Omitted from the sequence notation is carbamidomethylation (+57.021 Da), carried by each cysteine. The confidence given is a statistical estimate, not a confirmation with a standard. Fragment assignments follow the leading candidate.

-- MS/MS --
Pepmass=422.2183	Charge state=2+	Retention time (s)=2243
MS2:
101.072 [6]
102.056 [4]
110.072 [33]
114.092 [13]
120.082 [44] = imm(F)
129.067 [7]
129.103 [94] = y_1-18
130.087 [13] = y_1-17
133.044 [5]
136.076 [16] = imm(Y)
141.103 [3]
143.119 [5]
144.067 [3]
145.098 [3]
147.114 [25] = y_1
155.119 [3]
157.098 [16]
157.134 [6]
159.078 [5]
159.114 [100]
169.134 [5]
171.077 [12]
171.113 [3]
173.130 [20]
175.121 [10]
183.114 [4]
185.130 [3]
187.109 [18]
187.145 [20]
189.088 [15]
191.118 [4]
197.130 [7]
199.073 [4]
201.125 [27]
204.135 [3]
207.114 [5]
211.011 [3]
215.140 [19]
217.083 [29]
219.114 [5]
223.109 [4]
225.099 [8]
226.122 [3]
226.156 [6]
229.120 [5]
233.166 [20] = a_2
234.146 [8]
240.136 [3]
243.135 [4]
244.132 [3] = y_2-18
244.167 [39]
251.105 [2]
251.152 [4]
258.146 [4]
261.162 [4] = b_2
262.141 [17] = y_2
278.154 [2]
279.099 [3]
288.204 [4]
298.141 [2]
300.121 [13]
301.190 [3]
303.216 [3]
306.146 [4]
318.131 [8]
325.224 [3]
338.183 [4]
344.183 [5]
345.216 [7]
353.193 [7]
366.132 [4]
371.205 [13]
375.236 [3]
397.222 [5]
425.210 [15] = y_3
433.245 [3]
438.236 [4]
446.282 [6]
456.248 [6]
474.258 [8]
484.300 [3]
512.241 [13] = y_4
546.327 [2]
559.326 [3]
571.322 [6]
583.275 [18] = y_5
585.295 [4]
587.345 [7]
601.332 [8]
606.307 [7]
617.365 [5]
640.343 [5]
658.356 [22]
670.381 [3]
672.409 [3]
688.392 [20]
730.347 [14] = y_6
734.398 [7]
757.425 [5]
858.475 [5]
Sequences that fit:
1. IFASYDK (confident)
Modifications: none
Elemental formula: C40H58N8O12
Theoretical neutral mass: 842.4174 Da
Precursor mass error: +5.5 ppm
Protein match: Small ribosomal subunit protein uS9 (RPS16A, A0A1D8PCW6)
Location: 107-113
Precursor neutral mass: 842.422 Da
Apparently also in the isolation window: SVTDTVSSLHSK (3+, m/z 420.89): b_2 187.109; y_2 234.146; y_3 371.205; y_5 571.322; y_6 658.356; y_7 757.425; y_8 858.475

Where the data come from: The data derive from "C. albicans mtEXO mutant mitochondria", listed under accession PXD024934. Species: Candida albicans. The study examines how loss of the main mitochondrial RNA-degrading complex (mtEXO) changes the mitochondrial proteome of Candida albicans. Proteins from mitochondria isolated from mutant and control strains were compared by LC-MS/MS. Recorded for this sample: material: isolated mitochondria; extract: FASP trypsin digest. Enzyme used for proteolysis: trypsin. The fragmentation method was HCD, and the measurements were made on LTQ Orbitrap Elite.